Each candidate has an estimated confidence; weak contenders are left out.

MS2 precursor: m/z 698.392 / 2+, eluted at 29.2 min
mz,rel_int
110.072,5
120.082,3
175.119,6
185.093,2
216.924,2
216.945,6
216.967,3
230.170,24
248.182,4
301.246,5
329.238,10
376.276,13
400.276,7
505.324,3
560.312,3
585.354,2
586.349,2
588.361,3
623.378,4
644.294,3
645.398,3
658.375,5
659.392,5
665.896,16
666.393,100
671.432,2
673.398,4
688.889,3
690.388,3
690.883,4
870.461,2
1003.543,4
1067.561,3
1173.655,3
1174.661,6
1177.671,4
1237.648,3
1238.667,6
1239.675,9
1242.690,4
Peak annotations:
- y1 +K(tmt), 376.276
- y2 +E, 505.324
- y7, 1067.561
- b1 +(tmt)-V, 329.238
- b2 +A, 400.276
- b3 +C(cam), 560.312
- b4 +I, 673.398
- y3-CH4SO, 588.361
- a1, 301.246
- a4, 645.398
- p-CH4SO++, 666.393
- cleaved tag, 230.170
Proposed peptide: (tmt)-VAC(cam)IAM(ox)EK(tmt), probability 99%
Modified residues: a TMT 6/10/11-plex tag on the N-terminus, carbamidomethylation on C3, oxidation on M6 and a TMT 6/10/11-plex tag on K8; Formula: C54[13C]8H108N12[15N]2O17S2; Share of listed intensity explained: 59%; Bond coverage: 6 of 7; Protein's organism: Rattus norvegicus; Precursor neutral mass: 1394.769 Da; Residues the ladder does not order: A5-M6

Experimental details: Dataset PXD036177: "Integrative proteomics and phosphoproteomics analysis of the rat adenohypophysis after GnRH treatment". Biological source: Rattus norvegicus. Sample details: material: adenohypophysis; multiplexed conditions: negative control and GnRH (gonadorelin) treated. Proteins were subjected to digestion with trypsin. The measurements used Q Exactive HF as the mass spectrometer and HCD for fragmentation.